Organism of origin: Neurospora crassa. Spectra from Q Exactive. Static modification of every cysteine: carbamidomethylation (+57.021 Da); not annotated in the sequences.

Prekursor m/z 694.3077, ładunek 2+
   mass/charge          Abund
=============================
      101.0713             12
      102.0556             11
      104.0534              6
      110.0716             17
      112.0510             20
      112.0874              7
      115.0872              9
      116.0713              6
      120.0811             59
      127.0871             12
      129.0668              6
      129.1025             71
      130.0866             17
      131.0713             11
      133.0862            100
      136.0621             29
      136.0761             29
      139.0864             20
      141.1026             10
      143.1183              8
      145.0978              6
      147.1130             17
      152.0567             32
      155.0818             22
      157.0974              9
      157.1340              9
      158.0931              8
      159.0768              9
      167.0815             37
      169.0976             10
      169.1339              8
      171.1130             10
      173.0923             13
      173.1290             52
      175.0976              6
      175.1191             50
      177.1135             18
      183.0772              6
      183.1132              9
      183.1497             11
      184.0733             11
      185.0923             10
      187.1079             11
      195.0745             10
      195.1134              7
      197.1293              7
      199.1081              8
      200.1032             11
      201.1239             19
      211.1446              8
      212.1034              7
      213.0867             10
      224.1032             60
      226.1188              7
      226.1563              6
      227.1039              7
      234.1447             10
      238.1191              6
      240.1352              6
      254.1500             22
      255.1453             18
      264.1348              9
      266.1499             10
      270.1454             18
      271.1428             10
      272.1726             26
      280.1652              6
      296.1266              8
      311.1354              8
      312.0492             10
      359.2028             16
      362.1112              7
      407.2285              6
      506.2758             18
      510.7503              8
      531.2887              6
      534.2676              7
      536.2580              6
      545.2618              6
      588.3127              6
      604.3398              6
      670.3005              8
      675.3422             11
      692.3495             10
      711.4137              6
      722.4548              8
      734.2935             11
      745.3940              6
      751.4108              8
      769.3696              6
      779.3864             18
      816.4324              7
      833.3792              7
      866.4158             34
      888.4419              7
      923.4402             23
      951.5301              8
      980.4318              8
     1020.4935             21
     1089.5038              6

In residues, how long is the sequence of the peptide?
It has 12 residues.

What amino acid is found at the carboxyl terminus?
Residue: arginine (R).

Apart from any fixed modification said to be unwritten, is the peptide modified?
Yes. Modification(s): phosphorylation on S3.

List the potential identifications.
1. SIS[+79.9663]PGSSWFSPR 99%

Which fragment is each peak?
175.1191 [y1], 272.1726 [y2], 359.2028 [y3], 506.2758 [y4], 692.3495 [y5], 779.3864 [y6], 866.4158 [y7], 923.4402 [y8], 1020.4935 [y9], 510.7503 [y9^2+], 201.1239 [b2], 158.0931 [y1-NH3], 255.1453 [y2-NH3], 545.2618 [y10-H3PO4^2+], 183.1132 [b2-H2O], 270.1454 [b3-H3PO4], 173.1290 [a2], 112.0874 [immonium R-NH3], 120.0811 [immonium F]